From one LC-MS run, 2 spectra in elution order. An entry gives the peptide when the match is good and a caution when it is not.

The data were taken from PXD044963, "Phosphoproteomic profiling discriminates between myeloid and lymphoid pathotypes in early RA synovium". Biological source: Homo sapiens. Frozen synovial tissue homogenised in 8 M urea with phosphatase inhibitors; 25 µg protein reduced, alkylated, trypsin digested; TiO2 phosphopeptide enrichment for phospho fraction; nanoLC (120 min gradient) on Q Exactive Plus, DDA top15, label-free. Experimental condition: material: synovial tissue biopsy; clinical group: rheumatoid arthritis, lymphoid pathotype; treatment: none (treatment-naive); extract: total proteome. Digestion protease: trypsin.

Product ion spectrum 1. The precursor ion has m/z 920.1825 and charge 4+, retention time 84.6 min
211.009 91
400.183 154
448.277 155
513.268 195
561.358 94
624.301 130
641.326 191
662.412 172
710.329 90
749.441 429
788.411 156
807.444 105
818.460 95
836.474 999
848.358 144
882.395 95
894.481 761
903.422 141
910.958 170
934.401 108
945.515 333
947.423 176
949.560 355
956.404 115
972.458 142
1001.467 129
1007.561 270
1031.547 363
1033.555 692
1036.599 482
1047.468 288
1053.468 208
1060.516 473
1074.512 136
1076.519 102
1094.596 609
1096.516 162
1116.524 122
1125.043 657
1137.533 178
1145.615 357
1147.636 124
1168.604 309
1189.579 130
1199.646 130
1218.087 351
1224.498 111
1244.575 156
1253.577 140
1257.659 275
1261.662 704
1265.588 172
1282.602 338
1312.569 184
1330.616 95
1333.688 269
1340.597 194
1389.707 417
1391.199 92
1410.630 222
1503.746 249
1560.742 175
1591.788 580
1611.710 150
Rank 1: unidentified

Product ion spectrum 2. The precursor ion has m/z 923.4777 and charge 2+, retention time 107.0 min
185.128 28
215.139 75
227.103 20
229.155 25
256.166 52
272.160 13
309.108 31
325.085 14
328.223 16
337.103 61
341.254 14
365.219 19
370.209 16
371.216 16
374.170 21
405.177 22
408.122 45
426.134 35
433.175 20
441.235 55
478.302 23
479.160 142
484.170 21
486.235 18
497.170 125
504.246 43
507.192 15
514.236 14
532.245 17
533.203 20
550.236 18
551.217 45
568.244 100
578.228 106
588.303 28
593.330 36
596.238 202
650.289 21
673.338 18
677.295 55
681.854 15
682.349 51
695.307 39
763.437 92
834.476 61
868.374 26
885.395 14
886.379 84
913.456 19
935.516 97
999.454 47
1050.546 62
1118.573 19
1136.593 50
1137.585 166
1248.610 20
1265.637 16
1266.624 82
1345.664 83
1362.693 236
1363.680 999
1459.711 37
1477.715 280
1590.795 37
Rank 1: LAALNPESN(+0.98)TAGLDIFAK
Confidence: 0.90
Modifications: deamidation on N9; Elemental formula: C82H132N20O28; Calculated monoisotopic mass: 1844.9520 Da; Error: -6.0 ppm; Backbone bonds with an ion: 13 of 17; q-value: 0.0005
Annotated peaks:
b2	185.128
int(PE)	227.103
b3	256.166
y3	365.219
int(AALN)	370.209
y4	478.302
y5	593.330
y13-H2O^2+	673.338
y13^2+	682.349
y7	763.437
y8	834.476
y9	935.516
y10	1050.546
y11	1137.585
y12-H2O	1248.610
y12	1266.624
y13-H2O	1345.664
y13	1363.680
y14-H2O	1459.711
y14	1477.715
y15	1590.795